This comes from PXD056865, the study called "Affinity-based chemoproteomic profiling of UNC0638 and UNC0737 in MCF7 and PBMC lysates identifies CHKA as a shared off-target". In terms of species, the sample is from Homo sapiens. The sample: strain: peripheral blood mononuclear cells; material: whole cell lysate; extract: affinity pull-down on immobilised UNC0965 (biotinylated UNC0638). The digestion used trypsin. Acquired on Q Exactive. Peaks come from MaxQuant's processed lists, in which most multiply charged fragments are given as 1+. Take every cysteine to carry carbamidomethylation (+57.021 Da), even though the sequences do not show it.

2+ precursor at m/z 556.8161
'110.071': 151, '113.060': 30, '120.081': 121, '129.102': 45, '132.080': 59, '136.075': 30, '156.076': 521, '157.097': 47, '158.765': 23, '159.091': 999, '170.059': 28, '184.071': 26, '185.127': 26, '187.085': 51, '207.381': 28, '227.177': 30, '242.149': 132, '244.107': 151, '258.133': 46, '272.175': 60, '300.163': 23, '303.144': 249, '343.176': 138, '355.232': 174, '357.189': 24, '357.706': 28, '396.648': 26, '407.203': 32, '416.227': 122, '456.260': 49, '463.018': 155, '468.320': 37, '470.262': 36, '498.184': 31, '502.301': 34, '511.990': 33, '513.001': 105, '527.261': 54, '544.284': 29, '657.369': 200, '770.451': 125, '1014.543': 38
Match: VGWLIQLFH
Match confidence: 99%
Molecular formula: C56H81N13O11
Mass error: -0.2 ppm
Cleavages seen: 7 of 8
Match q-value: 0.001
Protein match: Bactericidal permeability-increasing protein (BPI, P17213)
Taxon: Homo sapiens
Precursor neutral mass: 1111.618 Da
What each peak is:
156.076 y1+
303.144 y2+
416.227 y3+
544.284 y4+
657.369 y5+
770.451 y6+
157.097 b2+
343.176 b3+
456.260 b4+
527.261 y4-NH3+
470.262 y7-NH3++
129.102 a2+
227.177 int LI
242.149 int IQ
244.107 int GW
355.232 int LIQ
357.189 int GWL
468.320 int LIQL
502.301 int IQLF
110.071 Imm-H
120.081 Imm-F
159.091 Imm-W